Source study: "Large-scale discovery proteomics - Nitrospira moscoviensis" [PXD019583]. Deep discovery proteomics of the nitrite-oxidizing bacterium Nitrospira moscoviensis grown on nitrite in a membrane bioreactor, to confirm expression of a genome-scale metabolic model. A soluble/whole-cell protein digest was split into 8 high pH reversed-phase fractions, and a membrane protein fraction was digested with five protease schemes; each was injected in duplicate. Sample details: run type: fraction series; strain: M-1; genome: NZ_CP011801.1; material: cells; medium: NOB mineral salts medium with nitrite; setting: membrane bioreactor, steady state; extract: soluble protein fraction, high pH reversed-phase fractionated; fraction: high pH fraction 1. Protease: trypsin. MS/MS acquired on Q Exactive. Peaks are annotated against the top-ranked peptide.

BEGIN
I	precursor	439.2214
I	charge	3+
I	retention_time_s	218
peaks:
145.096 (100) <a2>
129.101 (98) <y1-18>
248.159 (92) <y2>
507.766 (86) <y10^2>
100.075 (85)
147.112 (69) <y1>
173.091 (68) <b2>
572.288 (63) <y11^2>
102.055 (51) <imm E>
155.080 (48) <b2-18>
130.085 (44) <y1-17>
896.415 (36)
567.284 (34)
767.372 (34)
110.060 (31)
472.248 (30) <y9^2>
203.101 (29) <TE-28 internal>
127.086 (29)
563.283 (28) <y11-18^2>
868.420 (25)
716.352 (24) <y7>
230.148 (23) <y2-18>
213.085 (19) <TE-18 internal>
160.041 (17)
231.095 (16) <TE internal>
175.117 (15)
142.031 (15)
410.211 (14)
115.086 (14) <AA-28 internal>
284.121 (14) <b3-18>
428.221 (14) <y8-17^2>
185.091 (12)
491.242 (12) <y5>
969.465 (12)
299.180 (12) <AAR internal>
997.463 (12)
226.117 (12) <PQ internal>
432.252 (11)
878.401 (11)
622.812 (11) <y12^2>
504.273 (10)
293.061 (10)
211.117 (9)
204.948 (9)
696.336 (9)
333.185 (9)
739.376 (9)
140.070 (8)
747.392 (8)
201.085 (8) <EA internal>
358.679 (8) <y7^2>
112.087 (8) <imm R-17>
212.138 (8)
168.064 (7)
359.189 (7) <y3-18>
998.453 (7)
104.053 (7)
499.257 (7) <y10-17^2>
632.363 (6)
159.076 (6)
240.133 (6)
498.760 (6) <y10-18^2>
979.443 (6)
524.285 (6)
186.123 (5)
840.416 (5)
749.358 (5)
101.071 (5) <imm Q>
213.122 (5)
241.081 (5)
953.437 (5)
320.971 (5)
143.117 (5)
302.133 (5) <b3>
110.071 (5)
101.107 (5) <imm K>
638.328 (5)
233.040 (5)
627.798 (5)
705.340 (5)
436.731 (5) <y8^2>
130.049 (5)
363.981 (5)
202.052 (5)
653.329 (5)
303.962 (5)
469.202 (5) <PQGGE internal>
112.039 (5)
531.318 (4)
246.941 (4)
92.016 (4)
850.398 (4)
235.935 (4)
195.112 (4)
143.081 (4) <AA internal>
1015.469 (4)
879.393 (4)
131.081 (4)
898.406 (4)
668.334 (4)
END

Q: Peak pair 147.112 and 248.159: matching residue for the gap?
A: Spacing 101.047 -> threonine (T), residue mass 101.048.

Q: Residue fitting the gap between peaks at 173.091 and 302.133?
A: The gap comes to 129.042. The residue that fits is glutamate (E), residue mass 129.043.

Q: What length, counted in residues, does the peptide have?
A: Peptide length = 13 residues.

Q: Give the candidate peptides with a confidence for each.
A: ATEAARPQGGETK, very strong

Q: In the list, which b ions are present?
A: b2 and b3.

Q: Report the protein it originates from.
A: Uncharacterized protein (NITMOv2_1149, A0A0K2G9G4), residues 103 to 115.